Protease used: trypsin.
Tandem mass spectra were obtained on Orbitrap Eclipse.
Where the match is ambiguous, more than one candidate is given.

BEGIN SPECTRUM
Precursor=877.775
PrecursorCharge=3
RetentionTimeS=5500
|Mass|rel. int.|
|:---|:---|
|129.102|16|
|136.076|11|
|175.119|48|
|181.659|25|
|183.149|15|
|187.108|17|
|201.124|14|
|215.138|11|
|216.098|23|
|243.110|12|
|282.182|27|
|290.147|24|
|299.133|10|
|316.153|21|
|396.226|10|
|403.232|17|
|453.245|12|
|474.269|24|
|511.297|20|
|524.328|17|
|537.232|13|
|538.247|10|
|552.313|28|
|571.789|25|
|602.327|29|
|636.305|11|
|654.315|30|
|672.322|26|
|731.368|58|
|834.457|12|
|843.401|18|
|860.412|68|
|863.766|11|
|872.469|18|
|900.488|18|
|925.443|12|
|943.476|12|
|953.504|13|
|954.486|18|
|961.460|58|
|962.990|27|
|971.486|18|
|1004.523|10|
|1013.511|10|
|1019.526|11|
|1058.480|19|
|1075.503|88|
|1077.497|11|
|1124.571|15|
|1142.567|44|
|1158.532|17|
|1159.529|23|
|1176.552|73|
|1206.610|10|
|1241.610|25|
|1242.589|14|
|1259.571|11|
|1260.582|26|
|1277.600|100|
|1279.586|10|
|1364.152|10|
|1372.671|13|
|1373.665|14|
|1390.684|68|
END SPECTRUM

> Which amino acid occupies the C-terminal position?
R = arginine.

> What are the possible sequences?
VSLDSSTPIANGVLTTNTEEQALDR (high)

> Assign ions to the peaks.
y1: 175.119
b2: 187.108
int SL: 201.124
int LT: 215.138
int TN: 216.098
int ANG: 243.110
b3-H2O: 282.182
y2: 290.147
int SLD: 316.153
int PIAN: 396.226
y3: 403.232
int PIANG: 453.245
y4: 474.269
int PIANGV: 552.313
y5: 602.327
b7-H2O: 672.322
y6: 731.368
y7: 860.412
b10-H2O: 953.504
y8: 961.460
y18-NH3++: 962.990
y19-NH3++: 1013.511
y9-NH3: 1058.480
y9: 1075.503
b12-H2O: 1124.571
b12: 1142.567
y10-H2O: 1158.532
y10-NH3: 1159.529
y10: 1176.552
y11-NH3: 1260.582
y11: 1277.600
y12-H2O: 1372.671
y12-NH3: 1373.665
y12: 1390.684

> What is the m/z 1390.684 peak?
It is y12 at m/z 1390.684: the last 12 residues (LTTNTEEQALDR), charge 1+.

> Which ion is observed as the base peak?
m/z 1277.600 is assigned as y11, that is, the last 11 residues (TTNTEEQALDR), charge 1+.